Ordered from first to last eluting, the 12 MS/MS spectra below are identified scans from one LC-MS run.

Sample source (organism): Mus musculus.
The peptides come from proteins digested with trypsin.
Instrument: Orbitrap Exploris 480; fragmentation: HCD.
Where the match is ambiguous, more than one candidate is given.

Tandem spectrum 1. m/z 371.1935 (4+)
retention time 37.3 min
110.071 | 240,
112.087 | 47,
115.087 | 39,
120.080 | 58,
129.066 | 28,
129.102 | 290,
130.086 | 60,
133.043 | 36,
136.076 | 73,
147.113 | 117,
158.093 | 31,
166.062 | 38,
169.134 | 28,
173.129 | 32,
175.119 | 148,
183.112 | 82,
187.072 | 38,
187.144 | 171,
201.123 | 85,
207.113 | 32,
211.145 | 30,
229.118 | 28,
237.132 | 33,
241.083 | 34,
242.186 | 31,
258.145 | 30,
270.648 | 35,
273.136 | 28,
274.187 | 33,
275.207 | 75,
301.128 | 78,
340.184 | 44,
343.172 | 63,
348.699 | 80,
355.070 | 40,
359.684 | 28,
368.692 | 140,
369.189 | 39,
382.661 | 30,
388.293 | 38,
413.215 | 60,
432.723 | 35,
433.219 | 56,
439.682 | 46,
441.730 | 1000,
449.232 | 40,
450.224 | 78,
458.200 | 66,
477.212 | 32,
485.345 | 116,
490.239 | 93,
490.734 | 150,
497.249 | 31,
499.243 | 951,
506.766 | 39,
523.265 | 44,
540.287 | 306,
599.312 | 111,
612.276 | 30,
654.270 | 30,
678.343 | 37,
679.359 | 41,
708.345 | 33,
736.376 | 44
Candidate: QEVHC[Carbamidomethyl]QNTPLKK
Estimated confidence: 0.90
Mods: carbamidomethylation on C5; Molecular formula: C62H104N20O20S; Taxon: Mus musculus
Explained peaks:
110.07: immonium H
129.10: y1-H2O
130.09: y1-NH3
133.04: immonium C(cam)
147.11: y1
241.08: b2-NH3
275.21: y2
382.66: b6-H2O++
388.29: y3
439.68: b7-H2O++
477.21: b4-NH3
485.35: y4
654.27: b5

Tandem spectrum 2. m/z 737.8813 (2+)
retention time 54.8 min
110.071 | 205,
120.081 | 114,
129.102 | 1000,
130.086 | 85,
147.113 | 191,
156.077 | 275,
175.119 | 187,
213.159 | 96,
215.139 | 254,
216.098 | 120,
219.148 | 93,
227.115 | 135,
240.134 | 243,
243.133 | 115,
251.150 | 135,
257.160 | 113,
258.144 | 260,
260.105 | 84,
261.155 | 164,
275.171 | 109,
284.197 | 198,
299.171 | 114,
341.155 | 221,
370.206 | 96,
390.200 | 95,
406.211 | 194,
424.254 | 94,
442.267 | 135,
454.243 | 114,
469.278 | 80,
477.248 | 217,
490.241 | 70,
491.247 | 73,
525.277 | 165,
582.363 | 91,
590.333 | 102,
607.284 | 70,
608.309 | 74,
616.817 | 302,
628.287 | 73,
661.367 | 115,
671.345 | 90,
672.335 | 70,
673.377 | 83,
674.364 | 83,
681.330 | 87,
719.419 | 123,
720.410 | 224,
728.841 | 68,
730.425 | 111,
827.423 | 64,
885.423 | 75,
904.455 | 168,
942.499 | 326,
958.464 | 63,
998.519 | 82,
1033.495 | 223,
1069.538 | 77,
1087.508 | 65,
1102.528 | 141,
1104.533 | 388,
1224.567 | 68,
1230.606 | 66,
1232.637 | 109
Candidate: LEKAENEALAMQK
Estimated confidence: 0.99
Mods: none; Molecular formula: C62H107N17O22S; Taxon: Mus musculus
Explained peaks:
129.10: y1-H2O
130.09: y1-NH3
147.11: y1
215.14: a2
243.13: b2
257.16: y2-H2O
258.14: y2-NH3
275.17: y2
406.21: y3
424.25: b4-H2O
442.27: b4
477.25: y4
491.25: b9-NH3++
590.33: y5
608.31: y11-NH3++
616.82: y11++
661.37: y6
672.34: y12-H2O++
885.42: b8
904.46: y8
998.52: b9
1033.50: y9
1087.51: y10-NH3
1104.53: y10
1232.64: y11

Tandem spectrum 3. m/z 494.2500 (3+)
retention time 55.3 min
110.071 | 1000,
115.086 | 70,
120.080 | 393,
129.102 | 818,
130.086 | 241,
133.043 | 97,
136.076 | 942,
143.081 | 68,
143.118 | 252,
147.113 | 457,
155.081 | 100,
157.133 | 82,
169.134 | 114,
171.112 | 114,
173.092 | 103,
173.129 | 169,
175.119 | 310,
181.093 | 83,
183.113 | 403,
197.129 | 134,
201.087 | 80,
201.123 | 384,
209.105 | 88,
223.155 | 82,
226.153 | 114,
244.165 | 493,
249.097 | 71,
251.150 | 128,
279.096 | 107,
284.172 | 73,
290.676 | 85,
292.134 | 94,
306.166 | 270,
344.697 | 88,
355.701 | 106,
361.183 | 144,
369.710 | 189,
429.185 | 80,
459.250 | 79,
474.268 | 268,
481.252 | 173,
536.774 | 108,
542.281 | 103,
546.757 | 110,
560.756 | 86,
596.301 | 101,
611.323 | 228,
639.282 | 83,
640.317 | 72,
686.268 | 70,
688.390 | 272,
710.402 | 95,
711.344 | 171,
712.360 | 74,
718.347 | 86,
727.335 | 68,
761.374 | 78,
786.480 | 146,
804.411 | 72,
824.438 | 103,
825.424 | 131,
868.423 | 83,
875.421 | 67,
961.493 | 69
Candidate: EVYQHLAHC[Carbamidomethyl]VPK
Estimated confidence: 0.90
Mods: carbamidomethylation on C9; Molecular formula: C66H101N19O18S; Taxon: Mus musculus
Explained peaks:
110.07: immonium H
129.10: y1-H2O
130.09: y1-NH3
133.04: immonium C(cam)
136.08: immonium Y
147.11: y1
201.12: a2
226.15: y2-H2O
244.17: y2
429.19: internal YQH
481.25: y8++
536.77: y9-NH3++
560.76: b9-H2O++
639.28: b5-H2O
640.32: y5
711.34: y6
824.44: y7
961.49: y8

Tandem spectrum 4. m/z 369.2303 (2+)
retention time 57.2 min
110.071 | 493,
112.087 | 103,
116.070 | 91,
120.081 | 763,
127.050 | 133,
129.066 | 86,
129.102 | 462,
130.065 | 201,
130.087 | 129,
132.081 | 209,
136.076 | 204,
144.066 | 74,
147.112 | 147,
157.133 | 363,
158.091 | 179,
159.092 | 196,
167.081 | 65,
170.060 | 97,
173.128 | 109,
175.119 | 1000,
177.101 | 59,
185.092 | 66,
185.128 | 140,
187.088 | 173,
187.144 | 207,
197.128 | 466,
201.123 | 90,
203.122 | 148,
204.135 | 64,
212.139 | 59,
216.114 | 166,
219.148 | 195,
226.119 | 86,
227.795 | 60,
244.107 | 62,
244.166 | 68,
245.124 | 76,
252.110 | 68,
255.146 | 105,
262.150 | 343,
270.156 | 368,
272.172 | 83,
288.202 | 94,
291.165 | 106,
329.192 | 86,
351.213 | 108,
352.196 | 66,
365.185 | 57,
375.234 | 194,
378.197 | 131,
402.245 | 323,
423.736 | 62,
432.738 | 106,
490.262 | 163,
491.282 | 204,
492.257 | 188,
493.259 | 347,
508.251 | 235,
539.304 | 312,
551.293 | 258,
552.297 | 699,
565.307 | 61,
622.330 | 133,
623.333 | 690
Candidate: VPSPLPK
Estimated confidence: 0.85
Mods: none; Molecular formula: C35H60N8O9; Taxon: Mus musculus
Explained peaks:
129.10: y1-H2O
130.09: y1-NH3
147.11: y1
197.13: b2
244.17: y2

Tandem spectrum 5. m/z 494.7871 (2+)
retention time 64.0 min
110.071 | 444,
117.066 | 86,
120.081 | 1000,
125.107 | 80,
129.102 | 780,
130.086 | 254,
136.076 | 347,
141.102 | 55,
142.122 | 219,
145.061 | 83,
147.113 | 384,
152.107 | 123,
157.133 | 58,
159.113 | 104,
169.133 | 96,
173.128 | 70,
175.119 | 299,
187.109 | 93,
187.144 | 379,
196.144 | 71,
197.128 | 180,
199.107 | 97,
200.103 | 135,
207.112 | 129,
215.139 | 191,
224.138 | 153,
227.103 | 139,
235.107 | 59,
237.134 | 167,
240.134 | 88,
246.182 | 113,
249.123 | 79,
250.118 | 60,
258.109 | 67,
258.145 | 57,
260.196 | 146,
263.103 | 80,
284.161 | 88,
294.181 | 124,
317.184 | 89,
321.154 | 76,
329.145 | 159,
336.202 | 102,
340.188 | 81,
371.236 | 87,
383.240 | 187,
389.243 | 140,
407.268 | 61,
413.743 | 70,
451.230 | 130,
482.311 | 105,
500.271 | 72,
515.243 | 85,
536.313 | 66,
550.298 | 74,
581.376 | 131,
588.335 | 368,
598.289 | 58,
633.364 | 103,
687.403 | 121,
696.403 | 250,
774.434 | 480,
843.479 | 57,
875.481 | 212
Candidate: LTSVAQELK
Estimated confidence: 0.99
Mods: none; Molecular formula: C43H77N11O15; Taxon: Mus musculus
Explained peaks:
129.10: y1-H2O
130.09: y1-NH3
147.11: y1
187.14: a2
197.13: b2-H2O
215.14: b2
240.13: internal SVA-H2O
258.15: internal SVA
260.20: y2
284.16: b3-H2O
329.15: internal AQE
389.24: y3
500.27: y4-NH3
588.34: y5
687.40: y6
774.43: y7
875.48: y8

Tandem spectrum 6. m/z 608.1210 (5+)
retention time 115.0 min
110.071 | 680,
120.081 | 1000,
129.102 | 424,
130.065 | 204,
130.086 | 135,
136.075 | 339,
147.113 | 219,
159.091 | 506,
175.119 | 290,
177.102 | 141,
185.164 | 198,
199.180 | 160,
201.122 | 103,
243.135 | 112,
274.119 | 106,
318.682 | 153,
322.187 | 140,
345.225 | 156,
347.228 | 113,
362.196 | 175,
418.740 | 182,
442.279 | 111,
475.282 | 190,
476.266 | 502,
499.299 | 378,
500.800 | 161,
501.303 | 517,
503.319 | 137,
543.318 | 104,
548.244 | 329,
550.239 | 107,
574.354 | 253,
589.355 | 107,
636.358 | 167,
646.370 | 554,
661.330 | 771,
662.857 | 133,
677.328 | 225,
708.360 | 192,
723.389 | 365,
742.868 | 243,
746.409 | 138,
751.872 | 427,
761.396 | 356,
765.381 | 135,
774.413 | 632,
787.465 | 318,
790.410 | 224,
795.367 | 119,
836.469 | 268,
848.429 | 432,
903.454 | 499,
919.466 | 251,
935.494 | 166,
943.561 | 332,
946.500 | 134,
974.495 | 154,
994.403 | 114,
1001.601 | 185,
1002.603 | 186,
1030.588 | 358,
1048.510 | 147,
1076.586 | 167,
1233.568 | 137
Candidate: LAHQSWALLHEESPLNNFLLSHGPGIR
Estimated confidence: 0.90
Mods: none; Molecular formula: C138H210N40O38; Taxon: Mus musculus
Explained peaks:
110.07: immonium H
120.08: immonium F
159.09: immonium W
175.12: y1
318.68: y6++
322.19: b3
345.23: y3
362.20: y7++
418.74: y8++
442.28: y4
475.28: y9++
499.30: y5
636.36: y6
662.86: y12++
708.36: b12++
723.39: y7
742.87: b13-H2O++
751.87: b13++
836.47: y8
848.43: b15-NH3++
Probable second peptide in the scan: RFDEILEASDGIMVAR/3 at m/z 607.97, with y4 476.27, b4 548.24, y6 646.37, b5 661.33, y7 761.40, b6 774.41, b7 903.45, y9 919.47, b8 974.50, y10 1048.51, b11 1233.57

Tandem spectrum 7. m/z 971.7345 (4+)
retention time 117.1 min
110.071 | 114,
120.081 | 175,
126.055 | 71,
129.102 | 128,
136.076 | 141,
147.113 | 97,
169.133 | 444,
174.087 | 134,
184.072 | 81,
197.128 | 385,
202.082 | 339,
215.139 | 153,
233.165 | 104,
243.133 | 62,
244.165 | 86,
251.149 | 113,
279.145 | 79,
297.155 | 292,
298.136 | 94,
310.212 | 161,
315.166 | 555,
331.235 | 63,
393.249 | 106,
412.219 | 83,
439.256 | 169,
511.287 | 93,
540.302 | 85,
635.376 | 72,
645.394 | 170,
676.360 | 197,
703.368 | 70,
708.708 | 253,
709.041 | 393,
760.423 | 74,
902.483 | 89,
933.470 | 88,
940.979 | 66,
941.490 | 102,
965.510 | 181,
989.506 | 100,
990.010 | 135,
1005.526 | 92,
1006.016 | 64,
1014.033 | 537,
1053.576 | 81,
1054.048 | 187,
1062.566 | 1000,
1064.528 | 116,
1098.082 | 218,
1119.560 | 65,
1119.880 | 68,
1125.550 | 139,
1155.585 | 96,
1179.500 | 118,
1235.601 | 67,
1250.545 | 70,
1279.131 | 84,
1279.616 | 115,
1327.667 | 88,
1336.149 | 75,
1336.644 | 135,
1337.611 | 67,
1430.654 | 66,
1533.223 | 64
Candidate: NSLPVPVLETYNSC[Carbamidomethyl]DAPPPLNNLSPYRDDGKEALK
Estimated confidence: 0.90
Mods: carbamidomethylation on C14; Molecular formula: C170H267N45O57S; Taxon: Mus musculus
Explained peaks:
129.10: y1-H2O
136.08: immonium Y
147.11: y1
169.13: internal PV-CO
174.09: a2
184.07: b2-H2O
197.13: internal PV
202.08: b2
215.14: internal LE-CO
243.13: internal LE
297.16: b3-H2O
298.14: b3-NH3
310.21: internal LPV
315.17: b3
331.24: y3
393.25: internal PVPV
412.22: b4
439.26: internal PVLE
511.29: b5
540.30: internal PVLET
635.38: internal PVPVLE
645.39: y6
676.36: y18+++
703.37: internal PVLETY
708.71: y19+++
709.04: y19+++ 13C
760.42: y7
965.51: y17++
1005.53: y18-NH3++
1014.03: y18++
1054.05: y19-NH3++
1062.57: y19++
1098.08: y20++
1155.59: y21++
1235.60: y22++
1279.13: y23++
1327.67: b12
1336.15: y24++
1336.64: y24++ 13C

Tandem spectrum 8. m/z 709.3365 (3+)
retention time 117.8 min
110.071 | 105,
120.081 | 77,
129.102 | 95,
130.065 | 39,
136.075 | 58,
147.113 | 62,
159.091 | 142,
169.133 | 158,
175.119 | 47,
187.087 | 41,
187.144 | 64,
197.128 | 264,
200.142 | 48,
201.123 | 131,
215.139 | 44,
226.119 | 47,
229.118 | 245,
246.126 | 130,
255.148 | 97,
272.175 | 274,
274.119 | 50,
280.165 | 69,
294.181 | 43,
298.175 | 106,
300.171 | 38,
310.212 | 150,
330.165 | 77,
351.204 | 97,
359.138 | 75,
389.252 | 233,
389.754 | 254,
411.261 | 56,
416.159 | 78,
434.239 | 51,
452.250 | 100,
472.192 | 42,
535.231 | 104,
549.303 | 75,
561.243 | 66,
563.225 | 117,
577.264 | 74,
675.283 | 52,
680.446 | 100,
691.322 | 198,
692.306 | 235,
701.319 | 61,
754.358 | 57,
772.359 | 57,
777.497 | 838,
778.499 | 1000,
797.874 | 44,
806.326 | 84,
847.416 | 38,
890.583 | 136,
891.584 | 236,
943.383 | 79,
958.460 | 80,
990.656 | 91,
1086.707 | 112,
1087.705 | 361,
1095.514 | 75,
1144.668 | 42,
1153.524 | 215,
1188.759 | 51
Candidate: WITGLSWEPLHMNPEC[Carbamidomethyl]R
Estimated confidence: 0.90
Mods: carbamidomethylation on C16; Molecular formula: C95H140N26O26S2; Taxon: Mus musculus
Explained peaks:
110.07: immonium H
159.09: immonium W
175.12: y1
272.18: a2
300.17: b2
472.19: y7++
561.24: y4
577.26: y9++
675.28: y5
806.33: y6
943.38: y7
1153.52: y9
Probable second peptide in the scan: TATSLAEGLSLVVSPDSIHSVAPENEGR/4 at m/z 709.86, with y6 701.32, y7 772.36, y9 958.46, y10 1095.51

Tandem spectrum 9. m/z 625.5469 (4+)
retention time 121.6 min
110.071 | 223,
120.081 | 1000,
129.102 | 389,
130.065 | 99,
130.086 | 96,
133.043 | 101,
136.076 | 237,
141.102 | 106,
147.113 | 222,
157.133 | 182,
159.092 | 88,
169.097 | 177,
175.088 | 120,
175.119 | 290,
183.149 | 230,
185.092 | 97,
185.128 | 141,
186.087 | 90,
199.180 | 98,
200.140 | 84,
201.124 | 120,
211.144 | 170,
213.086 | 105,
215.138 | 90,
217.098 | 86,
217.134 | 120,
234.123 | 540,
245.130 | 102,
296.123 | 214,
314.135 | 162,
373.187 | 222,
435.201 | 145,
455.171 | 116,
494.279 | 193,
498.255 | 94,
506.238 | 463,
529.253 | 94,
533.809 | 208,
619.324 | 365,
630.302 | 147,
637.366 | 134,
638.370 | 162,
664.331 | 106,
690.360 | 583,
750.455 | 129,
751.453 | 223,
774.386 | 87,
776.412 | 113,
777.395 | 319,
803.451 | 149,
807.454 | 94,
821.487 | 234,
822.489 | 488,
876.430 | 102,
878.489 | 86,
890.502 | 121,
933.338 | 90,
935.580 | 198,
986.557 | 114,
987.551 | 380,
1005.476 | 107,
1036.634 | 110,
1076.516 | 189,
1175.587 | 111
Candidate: EGMTKDEC[Carbamidomethyl]LQFTANALALAMER
Estimated confidence: 0.90
Mods: carbamidomethylation on C8; Molecular formula: C104H171N29O36S3; Taxon: Mus musculus
Explained peaks:
120.08: immonium F
133.04: immonium C(cam)
175.12: y1
435.20: y3
506.24: y4
619.32: y5
690.36: y6
803.45: y7
933.34: b8-H2O

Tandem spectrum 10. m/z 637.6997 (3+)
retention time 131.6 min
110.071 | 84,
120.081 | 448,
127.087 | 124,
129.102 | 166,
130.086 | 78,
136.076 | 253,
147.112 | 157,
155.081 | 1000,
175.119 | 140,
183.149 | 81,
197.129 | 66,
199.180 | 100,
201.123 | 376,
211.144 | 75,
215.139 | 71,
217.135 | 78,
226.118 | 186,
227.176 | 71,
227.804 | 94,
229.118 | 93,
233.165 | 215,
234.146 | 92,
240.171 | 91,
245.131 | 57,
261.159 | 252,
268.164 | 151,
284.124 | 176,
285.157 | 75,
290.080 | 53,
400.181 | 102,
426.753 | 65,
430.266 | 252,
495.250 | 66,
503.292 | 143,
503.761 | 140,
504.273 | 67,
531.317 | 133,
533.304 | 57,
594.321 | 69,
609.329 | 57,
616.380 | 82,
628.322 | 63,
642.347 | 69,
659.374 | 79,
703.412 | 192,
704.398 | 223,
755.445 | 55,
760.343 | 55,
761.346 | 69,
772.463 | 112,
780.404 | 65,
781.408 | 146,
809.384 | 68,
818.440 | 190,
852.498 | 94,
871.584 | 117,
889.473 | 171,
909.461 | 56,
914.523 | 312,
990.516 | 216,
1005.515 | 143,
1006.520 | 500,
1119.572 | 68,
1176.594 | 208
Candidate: DLNGILLLDTALQTPVSK
Estimated confidence: 0.90
Mods: none; Molecular formula: C85H147N21O28; Taxon: Mus musculus
Explained peaks:
129.10: y1-H2O
130.09: y1-NH3
147.11: y1
201.12: a2
229.12: b2
234.15: y2
400.18: b4
430.27: y4
495.25: b5-H2O
531.32: y5
609.33: b6-NH3
642.35: y6-NH3
659.37: y6
772.46: y7

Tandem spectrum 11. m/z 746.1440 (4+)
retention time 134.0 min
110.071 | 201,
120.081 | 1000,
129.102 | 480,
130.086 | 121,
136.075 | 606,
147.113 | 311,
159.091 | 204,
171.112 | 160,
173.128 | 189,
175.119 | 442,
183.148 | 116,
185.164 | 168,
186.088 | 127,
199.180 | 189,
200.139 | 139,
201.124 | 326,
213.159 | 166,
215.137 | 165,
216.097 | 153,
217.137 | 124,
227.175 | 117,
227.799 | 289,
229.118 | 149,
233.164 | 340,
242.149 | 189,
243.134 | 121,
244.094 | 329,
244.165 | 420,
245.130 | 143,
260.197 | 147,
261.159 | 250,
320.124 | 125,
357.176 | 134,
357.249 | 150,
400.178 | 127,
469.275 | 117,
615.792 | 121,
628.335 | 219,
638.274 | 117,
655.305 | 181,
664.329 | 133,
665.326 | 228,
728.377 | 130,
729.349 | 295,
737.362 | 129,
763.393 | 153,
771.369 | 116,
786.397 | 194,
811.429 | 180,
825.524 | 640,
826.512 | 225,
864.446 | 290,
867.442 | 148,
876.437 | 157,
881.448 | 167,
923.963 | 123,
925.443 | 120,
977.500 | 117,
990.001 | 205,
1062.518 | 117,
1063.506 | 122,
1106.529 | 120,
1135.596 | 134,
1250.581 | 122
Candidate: NEGVSSVLLGASNAEQLMENIGAIQVLPK
Estimated confidence: 0.90
Mods: none; Molecular formula: C128H217N35O44S; Taxon: Mus musculus
Explained peaks:
129.10: y1-H2O
130.09: y1-NH3
147.11: y1
216.10: a2
244.09: b2
244.17: y2
357.25: y3
400.18: b4
655.31: b7-H2O
786.40: b8
825.52: y8

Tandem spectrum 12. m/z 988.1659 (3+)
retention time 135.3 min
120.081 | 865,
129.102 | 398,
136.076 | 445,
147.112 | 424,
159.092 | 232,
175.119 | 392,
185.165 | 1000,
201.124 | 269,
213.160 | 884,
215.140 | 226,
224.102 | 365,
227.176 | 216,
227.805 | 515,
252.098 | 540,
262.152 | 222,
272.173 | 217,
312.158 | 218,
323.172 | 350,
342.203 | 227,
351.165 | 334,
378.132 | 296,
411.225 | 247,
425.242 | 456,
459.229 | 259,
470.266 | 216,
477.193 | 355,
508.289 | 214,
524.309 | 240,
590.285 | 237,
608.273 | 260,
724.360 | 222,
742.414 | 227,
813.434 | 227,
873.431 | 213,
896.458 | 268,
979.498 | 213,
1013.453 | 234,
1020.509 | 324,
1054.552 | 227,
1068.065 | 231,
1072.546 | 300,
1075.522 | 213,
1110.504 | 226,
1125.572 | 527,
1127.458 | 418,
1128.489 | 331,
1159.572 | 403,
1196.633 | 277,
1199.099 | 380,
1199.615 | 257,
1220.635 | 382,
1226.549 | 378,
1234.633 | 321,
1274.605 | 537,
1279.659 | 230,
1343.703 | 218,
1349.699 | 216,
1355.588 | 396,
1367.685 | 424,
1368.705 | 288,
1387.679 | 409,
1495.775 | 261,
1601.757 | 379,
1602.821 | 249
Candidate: EGLIGLLQEGNTAVLVEVNC[Carbamidomethyl]ETDFVSR
Estimated confidence: 0.90
Mods: carbamidomethylation on C20; Molecular formula: C127H208N34O45S; Taxon: Mus musculus
Explained peaks:
120.08: immonium F
175.12: y1
262.15: y2
312.16: y5++
470.27: b5
508.29: y4
724.36: y6
1013.45: y8
1127.46: y9
1226.55: y10
1279.66: b13-NH3
1355.59: y11
Probable second peptide in the scan: VLETVFDDVIMVDVLDSGDSAHLTLMK/3 at m/z 988.16, with y1 147.11, b2 213.16, b3 342.20, y10 1072.55, y11 1159.57, y12 1274.61